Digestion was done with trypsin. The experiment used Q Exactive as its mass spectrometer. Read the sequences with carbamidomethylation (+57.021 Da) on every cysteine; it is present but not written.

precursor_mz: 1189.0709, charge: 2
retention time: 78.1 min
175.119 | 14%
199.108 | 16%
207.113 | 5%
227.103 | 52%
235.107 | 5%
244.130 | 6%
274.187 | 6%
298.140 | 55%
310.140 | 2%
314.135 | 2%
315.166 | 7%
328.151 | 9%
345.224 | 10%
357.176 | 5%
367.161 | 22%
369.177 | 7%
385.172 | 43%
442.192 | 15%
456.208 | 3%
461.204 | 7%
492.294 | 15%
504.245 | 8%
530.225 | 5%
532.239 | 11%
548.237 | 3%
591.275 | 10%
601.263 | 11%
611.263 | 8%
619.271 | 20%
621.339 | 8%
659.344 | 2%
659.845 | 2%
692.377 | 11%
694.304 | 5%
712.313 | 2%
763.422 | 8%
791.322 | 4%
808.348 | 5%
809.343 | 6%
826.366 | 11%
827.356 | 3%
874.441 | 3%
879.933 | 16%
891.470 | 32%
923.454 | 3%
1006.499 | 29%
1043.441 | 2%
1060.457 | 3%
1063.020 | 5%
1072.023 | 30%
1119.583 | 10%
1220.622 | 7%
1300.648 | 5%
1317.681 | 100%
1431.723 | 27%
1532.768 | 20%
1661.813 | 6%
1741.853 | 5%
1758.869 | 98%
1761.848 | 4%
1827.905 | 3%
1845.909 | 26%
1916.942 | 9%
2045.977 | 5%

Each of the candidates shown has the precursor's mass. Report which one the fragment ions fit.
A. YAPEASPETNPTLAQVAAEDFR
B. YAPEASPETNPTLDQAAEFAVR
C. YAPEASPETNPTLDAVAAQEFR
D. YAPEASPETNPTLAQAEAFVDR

B - YAPEASPETNPTLDQAAEFAVR. Matched ions (b and y): 21 for A, 28 for B, 22 for C and 21 for D.

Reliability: 0.99
Peak annotations: y12 1317.681; y16 1758.869; internal APE 298.140; internal PE 227.103; internal PEAS 385.172; y8 891.470; y20 2+ 1072.023; y9 1006.499; y13 1431.723; y17 1845.909; y14 1532.768; b6 619.271; internal PT 199.108; y16 2+ 879.933; y4 492.294; internal PETN 442.192; y1 175.119; b6-H2O 601.263; b5 532.239; y6 692.377; y10 1119.583; a6 591.275; y3 345.224; y18 1916.942; internal PET 328.151; y5 621.339; y7 763.422; a5 504.245; b4 461.204; y11 1220.622; internal APEA 369.177; y15 1661.813; y2 274.187; b2 235.107; y20-H2O 2+ 1063.020; y19 2045.977; a2 207.113; internal LDQ 357.176; y12-NH3 1300.648; y16-NH3 1741.853; b8-H2O 827.356; y17 2+ 923.454; y8-NH3 874.441; b10 1060.457; y17-H2O 1827.905; b10-NH3 1043.441; y12 2+ 13C 659.845; internal PET-H2O 310.140; internal SPE 314.135; y12 2+ 659.344